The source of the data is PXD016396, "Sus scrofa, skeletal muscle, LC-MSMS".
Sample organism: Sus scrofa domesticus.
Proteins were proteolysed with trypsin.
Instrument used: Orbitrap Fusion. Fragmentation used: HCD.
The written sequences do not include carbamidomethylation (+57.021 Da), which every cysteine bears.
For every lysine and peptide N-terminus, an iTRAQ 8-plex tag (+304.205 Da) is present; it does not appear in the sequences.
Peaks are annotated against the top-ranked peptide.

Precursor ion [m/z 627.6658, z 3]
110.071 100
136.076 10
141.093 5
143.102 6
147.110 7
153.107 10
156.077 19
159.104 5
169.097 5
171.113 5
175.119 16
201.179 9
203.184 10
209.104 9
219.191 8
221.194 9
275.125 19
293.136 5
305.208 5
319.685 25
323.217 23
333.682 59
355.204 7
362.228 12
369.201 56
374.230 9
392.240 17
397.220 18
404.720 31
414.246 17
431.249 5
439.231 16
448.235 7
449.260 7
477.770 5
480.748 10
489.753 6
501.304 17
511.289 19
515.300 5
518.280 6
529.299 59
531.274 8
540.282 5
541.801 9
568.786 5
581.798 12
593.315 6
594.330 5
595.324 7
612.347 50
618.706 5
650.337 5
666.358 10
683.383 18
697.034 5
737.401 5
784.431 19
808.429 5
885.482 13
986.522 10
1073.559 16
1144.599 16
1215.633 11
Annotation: 175.119 = y1 +R, 414.246 = y4 +PAA, 515.300 = y5 +T, 612.347 = y6 +P, 683.383 = y7 +A, 784.431 = y8 +T, 885.482 = y9 +T, 986.522 = y10 +T, 1073.559 = y11 +S, 1144.599 = y12 +A, 1215.633 = y13 +A, 392.240 = b1 +S, 529.299 = b2 +H, 666.358 = b3 +H, 333.682 = b3 2+, 737.401 = b4 +A, 369.201 = b4 2+, 808.429 = b5 +A, 404.720 = b5 2+, 448.235 = b6 2+ +S, 397.220 = y4-NH3, 594.330 = y6-H2O, 595.324 = y6-NH3, 511.289 = b2-H2O, 439.231 = b6-H2O 2+, 489.753 = b7-H2O 2+, 540.282 = b8-H2O 2+, 501.304 = a2, 169.097 = int. AP, 209.104 = int. HA, 275.125 = int. HH, 110.071 = immonium H
Sequence: SHHAASTTTAPTPAAR, 99%
Modified residues: only the fixed ones
Formula: C72[13C]7H129N26[15N]O26
Explained intensity: 71%
Bonds covered: 13 of 15
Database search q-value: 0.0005
Stretches of unproven order: P13-A15